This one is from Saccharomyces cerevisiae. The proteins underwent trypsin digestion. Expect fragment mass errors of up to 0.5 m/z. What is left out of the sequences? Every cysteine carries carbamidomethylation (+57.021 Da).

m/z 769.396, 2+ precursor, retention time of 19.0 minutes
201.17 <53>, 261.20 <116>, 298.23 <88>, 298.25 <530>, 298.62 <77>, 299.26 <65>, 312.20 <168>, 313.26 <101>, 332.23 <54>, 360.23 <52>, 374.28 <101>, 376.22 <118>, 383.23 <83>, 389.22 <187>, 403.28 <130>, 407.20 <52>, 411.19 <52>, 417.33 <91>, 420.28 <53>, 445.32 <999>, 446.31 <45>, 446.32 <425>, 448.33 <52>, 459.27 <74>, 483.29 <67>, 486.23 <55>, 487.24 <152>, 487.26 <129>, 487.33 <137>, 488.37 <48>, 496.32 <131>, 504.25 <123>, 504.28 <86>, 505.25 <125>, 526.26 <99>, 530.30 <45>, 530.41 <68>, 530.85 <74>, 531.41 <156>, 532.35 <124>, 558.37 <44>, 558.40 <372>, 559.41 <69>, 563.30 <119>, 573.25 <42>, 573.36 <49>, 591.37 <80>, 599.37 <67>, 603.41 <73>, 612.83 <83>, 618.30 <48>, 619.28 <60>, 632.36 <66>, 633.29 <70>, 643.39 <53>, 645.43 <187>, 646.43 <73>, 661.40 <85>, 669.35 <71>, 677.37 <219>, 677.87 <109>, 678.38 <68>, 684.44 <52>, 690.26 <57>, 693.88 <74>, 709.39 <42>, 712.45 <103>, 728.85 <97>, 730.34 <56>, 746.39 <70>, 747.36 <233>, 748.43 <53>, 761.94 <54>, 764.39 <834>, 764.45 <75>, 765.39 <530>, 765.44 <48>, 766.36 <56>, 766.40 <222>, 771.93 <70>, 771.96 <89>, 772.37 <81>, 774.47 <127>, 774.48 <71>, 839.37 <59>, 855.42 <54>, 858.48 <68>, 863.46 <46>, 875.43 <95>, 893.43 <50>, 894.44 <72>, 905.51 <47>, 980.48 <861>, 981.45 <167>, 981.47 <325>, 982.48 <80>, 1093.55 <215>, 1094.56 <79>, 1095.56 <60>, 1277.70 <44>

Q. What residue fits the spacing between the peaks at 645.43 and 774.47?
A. The interval measures 129.04 and matches glutamate (E), residue mass 129.04.

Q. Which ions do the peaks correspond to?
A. 261.20 -> y2, 298.25 -> b3, 376.22 -> y3, 417.33 -> a4, 445.32 -> b4, 446.31 -> b4 isotope, 486.23 -> y4-H2O, 487.24 -> y4-NH3, 504.25 -> y4, 530.41 -> a5, 558.40 -> b5, 559.41 -> b5 isotope, 645.43 -> b6, 646.43 -> b6 isotope, 677.37 -> y11++, 746.39 -> y6-H2O, 747.36 -> y6-NH3, 748.43 -> y6-NH3 isotope, 764.39 -> y6, 774.47 -> b7, 875.43 -> y7-H2O, 893.43 -> y7, 980.48 -> y8, 981.45 -> y8 isotope, 1093.55 -> y9, 1094.56 -> y9 isotope, 1277.70 -> b11

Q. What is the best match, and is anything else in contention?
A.
  AIIFISEPYQDNK (confidence 0.99)

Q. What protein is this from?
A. Uncharacterized protein TRE1 (TRE1, Q08919), residues 298 to 310.

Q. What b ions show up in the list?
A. b3, b4, b5, b6, b7 and b11.